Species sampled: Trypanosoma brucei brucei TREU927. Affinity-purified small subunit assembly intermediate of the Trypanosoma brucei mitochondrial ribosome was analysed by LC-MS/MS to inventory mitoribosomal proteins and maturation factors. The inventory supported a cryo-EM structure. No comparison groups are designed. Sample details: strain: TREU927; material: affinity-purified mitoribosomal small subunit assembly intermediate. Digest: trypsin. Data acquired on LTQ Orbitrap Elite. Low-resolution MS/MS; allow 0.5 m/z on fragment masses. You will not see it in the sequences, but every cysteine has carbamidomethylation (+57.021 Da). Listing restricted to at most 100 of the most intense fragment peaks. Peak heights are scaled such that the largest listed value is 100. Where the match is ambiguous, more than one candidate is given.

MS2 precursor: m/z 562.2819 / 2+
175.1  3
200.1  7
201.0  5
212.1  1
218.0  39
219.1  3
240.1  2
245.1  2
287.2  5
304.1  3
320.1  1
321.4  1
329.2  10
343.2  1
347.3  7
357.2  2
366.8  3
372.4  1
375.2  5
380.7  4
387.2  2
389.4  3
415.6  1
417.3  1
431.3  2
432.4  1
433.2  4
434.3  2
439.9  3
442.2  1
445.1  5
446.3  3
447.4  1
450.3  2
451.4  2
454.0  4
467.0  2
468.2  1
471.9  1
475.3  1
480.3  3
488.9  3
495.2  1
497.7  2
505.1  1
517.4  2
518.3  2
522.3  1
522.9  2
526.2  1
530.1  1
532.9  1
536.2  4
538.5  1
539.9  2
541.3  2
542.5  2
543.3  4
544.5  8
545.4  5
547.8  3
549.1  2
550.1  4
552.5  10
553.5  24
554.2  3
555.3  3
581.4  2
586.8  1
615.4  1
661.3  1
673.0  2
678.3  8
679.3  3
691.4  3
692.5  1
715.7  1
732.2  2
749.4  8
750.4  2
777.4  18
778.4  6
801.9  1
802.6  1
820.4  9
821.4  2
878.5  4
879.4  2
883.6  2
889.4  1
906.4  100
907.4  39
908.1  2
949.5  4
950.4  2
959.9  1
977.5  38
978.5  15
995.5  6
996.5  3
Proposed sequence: FREMNVEAK (confidence 0.99)
Theoretical neutral mass: 1122.5492 Da
Precursor mass error: +0.1 ppm
Matched intensity: 66%
Bond coverage: 6 of 8
Source protein: Uncharacterized protein (Tb06.3A7.1270, Q585A3)
Protein positions: 208-216
Organism: Trypanosoma brucei
Order not shown by the fragments: F1-R2, M4-N5
Explained peaks: 218.0 = y2, 347.3 = y3, 691.4 = y6, 820.4 = y7, 304.1 = b2, 433.2 = b3, 678.3 = b5, 777.4 = b6, 906.4 = b7, 977.5 = b8, 200.1 = y2-H2O, 329.2 = y3-H2O, 543.3 = y5-NH3, 287.2 = b2-NH3, 749.4 = a6, 553.5 = p-H2O++, 679.3 = b5 isotope, 692.5 = y6 isotope, 778.4 = b6 isotope, 821.4 = y7 isotope, 907.4 = b7 isotope, 978.5 = b8 isotope